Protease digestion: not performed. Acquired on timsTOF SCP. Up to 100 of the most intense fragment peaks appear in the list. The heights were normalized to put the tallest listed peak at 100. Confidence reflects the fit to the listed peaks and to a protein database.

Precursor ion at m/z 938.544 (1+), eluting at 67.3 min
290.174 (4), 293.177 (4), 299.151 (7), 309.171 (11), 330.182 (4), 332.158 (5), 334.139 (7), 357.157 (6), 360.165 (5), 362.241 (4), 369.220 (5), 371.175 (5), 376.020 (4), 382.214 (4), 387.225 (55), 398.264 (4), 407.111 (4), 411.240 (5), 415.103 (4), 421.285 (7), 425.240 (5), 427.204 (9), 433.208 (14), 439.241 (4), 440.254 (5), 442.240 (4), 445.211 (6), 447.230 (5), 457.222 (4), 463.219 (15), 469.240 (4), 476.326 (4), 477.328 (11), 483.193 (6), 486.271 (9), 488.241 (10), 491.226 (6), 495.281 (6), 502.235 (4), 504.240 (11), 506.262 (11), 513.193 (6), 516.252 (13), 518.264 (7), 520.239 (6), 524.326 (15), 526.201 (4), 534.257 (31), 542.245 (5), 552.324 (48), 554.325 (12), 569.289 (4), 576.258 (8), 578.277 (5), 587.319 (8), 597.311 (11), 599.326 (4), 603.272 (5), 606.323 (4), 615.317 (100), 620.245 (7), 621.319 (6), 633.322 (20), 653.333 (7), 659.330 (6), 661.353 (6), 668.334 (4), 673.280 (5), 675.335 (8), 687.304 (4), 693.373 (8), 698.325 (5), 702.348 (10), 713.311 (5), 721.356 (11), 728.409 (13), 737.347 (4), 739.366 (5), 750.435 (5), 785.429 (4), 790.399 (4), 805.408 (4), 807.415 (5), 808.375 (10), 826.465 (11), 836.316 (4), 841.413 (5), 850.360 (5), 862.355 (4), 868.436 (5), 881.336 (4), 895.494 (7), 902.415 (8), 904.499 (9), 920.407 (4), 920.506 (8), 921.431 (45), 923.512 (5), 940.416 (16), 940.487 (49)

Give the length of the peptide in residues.
9 residues.

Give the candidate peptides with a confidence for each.
LPLPMPTGL (confidence 0.99)

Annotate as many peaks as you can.
290.174 = y3, 369.220 = y4-18, 387.225 = y4, 421.285 = b4, 427.204 = PMPT internal, 439.241 = PLPM internal, 518.264 = y5, 524.326 = a5, 552.324 = b5, 597.311 = y6-18, 615.317 = y6, 728.409 = y7, 750.435 = b7, 920.506 = parent-18